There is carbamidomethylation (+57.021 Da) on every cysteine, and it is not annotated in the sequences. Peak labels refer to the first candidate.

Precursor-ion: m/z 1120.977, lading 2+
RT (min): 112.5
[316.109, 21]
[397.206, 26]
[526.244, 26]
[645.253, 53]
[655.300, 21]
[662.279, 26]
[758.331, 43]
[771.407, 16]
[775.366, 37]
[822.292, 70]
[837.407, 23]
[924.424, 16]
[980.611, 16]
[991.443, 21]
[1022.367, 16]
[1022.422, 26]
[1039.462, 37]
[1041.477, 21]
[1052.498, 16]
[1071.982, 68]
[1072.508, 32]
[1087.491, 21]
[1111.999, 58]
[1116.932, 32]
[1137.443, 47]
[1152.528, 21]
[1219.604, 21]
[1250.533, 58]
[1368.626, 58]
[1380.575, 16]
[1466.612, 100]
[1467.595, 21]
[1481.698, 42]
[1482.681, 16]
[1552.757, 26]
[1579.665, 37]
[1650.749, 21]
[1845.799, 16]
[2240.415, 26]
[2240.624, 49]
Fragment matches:
397.21,y3+
526.24,y4+
645.25,b6-NH3+
655.30,y5+
662.28,b6+
758.33,b7-NH3+
775.37,b7+
822.29,y6+
837.41,y7-H3PO4+
924.42,y8-H3PO4+
991.44,b9+
1022.42,y8+
1039.46,y9-H3PO4+
1071.98,parent-H3PO4++
1087.49,b10-NH3+
1112.00,parent-H2O++
1137.44,y9+
1152.53,y10-H3PO4+
1250.53,y10+
1368.63,y12-H3PO4+
1466.61,y12+
1481.70,y13-H3PO4+
1552.76,y14-H3PO4+
1579.67,y13+
1650.75,y14+
Peptide candidates:
1) QAFDEAISELDSLS(ph)EESYK - 98%
Molecular formula: C93H142N21O41P
Theoretical neutral mass: 2239.9410 Da
Cleavages seen: 10 of 18
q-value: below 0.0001
Residues the ladder does not order: Q1-E5, S8-E9, S12-L13, S17-K19

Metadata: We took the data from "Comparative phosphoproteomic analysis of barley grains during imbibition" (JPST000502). The sample: organism: Hordeum vulgare; strain: Golden Promise; material: embryo; extract: phosphopeptide enrichment (HAMMOC, titania). Proteins were cut into peptides with trypsin. Mass spectrometer: TripleTOF 5600.